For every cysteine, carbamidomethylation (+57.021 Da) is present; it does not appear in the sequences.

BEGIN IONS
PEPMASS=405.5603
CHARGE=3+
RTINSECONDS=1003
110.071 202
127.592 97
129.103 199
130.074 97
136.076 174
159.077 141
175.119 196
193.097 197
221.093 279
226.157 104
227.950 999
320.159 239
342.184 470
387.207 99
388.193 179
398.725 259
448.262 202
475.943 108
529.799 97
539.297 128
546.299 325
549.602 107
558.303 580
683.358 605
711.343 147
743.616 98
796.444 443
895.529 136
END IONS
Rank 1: VGYVLHENKR - 0.99
Modified residues: none; Formula: C54H87N17O15; Backbone bonds with an ion: 7 of 9; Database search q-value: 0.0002; Observed mass: 1213.659 Da
Marked peaks: imm(H) (110.071), a2 (129.103), imm(Y) (136.076), y1 (175.119), internal-GY-CO (193.097), internal-GY (221.093), b3 (320.159), y5²⁺ (342.184), y6²⁺ (398.725), y7²⁺ (448.262), y8²⁺ (529.799), y4 (546.299), y9²⁺ (558.303), y5 (683.358), y6 (796.444), y7 (895.529)

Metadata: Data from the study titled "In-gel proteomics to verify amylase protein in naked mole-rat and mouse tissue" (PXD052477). Species listed for the study: Mus musculus and Heterocephalus glaber. Sample details: extract: in-gel tryptic digest. Cleaved with trypsin. Acquisition: HCD on Orbitrap Exploris 480.